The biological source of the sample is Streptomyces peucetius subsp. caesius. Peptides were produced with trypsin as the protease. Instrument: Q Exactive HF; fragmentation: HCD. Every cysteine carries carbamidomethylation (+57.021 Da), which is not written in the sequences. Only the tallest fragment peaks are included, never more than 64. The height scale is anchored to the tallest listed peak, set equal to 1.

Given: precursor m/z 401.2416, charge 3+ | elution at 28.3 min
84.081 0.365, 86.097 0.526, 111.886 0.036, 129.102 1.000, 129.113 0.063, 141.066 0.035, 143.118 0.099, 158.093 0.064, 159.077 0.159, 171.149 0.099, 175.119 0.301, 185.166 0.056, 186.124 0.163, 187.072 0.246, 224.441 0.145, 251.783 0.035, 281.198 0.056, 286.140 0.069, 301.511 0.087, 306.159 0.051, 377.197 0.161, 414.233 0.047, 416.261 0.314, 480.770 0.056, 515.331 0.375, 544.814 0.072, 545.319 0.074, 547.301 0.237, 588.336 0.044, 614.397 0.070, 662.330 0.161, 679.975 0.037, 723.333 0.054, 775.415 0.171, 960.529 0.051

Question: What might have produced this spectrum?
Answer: LKGKLDGIAMR
Confidence: very strong, 99%
Alternative assignments: nothing close

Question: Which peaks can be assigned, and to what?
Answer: immonium L/I 86.097 | immonium K-NH3 84.081 | y1 175.119 | y5 547.301 | y7 775.415 | y3 377.197 | y6 662.330 | y10++ M+1 545.319 | y10++ 544.814 | int LDG 286.140 | y1-NH3 158.093 | immonium R 129.113 | b3-H2O 281.198 | y9++ 480.770 | y2 306.159 | y9 960.529 | int GKLD 414.233